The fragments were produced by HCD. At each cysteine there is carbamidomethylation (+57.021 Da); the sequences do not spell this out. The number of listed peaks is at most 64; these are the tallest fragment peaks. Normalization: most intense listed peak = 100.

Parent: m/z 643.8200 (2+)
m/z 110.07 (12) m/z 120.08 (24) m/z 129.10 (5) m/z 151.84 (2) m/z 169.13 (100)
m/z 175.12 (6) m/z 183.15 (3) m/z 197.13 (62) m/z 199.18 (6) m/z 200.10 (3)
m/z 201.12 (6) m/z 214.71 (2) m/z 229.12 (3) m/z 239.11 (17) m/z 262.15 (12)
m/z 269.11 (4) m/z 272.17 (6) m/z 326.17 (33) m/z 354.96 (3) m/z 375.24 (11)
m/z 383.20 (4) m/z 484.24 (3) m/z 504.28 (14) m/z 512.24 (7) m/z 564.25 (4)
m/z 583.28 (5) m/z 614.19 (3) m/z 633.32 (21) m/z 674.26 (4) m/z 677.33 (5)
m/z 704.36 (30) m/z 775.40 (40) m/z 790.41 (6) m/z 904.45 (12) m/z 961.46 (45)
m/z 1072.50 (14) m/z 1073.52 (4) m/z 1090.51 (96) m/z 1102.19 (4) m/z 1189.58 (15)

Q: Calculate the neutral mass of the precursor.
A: 1285.625 Da. Working: subtract the proton mass 1.00728 from the m/z, then multiply by 2.

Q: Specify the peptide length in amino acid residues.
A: It has 12 residues.

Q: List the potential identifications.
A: {"PVEGEAAEELSR": "almost certain"}

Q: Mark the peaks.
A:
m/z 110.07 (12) [?] m/z 120.08 (24) [?] m/z 129.10 (5) [?] m/z 151.84 (2) [?] m/z 169.13 (100) [a2]
m/z 175.12 (6) [y1] m/z 183.15 (3) [?] m/z 197.13 (62) [b2] m/z 199.18 (6) [?] m/z 200.10 (3) [?]
m/z 201.12 (6) [int. LS] m/z 214.71 (2) [?] m/z 229.12 (3) [int. VE] m/z 239.11 (17) [?] m/z 262.15 (12) [y2]
m/z 269.11 (4) [?] m/z 272.17 (6) [?] m/z 326.17 (33) [b3] m/z 354.96 (3) [?] m/z 375.24 (11) [y3]
m/z 383.20 (4) [b4] m/z 484.24 (3) [a5] m/z 504.28 (14) [y4] m/z 512.24 (7) [b5] m/z 564.25 (4) [?]
m/z 583.28 (5) [b6] m/z 614.19 (3) [?] m/z 633.32 (21) [y5] m/z 674.26 (4) [?] m/z 677.33 (5) [?]
m/z 704.36 (30) [y6] m/z 775.40 (40) [y7] m/z 790.41 (6) [?] m/z 904.45 (12) [y8] m/z 961.46 (45) [y9]
m/z 1072.50 (14) [y10-H2O] m/z 1073.52 (4) [?] m/z 1090.51 (96) [y10] m/z 1102.19 (4) [?] m/z 1189.58 (15) [y11]

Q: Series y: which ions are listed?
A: y1, y2, y3, y4, y5, y6, y7, y8, y9, y10 and y11.

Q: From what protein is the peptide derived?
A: DNA-directed RNA polymerases I and III subunit RPAC1 (POLR1C, O15160), residues 244 to 255.